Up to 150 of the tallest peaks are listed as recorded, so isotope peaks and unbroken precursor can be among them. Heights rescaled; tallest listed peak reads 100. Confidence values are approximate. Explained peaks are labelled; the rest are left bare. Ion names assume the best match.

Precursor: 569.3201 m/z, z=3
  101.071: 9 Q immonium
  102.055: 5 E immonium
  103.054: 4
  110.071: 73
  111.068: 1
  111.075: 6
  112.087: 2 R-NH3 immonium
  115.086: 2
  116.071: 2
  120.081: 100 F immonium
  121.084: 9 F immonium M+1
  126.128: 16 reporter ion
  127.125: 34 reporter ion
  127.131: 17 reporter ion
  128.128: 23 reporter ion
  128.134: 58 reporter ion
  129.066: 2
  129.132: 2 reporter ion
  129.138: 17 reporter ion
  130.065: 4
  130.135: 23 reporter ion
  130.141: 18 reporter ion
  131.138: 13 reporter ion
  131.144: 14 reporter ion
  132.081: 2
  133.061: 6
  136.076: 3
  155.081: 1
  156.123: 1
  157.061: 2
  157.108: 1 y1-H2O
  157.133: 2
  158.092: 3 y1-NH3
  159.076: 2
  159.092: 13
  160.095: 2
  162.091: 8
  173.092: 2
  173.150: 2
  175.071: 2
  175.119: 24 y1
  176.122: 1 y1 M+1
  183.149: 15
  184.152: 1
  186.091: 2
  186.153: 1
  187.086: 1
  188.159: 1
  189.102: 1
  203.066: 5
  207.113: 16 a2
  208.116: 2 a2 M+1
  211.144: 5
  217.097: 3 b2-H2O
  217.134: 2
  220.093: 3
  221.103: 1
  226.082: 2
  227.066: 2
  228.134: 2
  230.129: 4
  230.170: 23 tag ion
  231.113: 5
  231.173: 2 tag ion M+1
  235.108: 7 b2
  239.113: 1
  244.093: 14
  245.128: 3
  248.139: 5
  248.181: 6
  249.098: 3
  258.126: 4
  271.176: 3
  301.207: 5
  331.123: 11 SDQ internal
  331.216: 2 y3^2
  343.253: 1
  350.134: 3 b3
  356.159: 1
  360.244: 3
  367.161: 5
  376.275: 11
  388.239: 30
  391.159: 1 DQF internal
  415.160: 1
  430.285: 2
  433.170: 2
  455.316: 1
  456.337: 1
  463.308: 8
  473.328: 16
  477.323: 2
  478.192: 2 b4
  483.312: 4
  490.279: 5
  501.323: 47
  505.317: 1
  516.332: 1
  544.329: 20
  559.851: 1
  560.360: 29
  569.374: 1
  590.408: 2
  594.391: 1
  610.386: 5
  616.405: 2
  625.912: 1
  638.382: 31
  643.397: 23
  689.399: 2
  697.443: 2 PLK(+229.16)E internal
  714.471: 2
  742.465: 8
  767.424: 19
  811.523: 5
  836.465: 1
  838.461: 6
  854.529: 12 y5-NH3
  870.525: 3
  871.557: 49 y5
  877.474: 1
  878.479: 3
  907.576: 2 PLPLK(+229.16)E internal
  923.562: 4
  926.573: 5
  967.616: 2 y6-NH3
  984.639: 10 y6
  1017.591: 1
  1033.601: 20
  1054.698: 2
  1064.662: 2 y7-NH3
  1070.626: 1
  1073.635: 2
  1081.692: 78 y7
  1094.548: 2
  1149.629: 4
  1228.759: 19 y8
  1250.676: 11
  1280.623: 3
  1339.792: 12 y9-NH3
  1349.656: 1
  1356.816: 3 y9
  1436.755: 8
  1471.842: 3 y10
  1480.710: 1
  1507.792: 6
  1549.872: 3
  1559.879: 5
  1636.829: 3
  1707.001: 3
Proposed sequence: FSDQFPLPLK(+229.16)ER
Certainty: firm
Calculated monoisotopic mass: 1704.9402 Da
Backbone bonds with an ion: 8 of 11
Taxon: Homo sapiens
Order not shown by the fragments: F1-S2, P8-L9, K10-E11

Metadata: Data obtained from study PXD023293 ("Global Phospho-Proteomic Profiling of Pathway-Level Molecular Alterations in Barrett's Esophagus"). Species sampled: Homo sapiens. Recorded for this sample: material: esophageal biopsy; multiplexed: Barrett's esophagus, paired adjacent normal and non-Barrett's control biopsies. Digestion enzyme: trypsin. Measurements were performed with Q Exactive HF-X as the instrument. Fragment m/z values are singly charged equivalents where a charge could be assigned, and as recorded otherwise.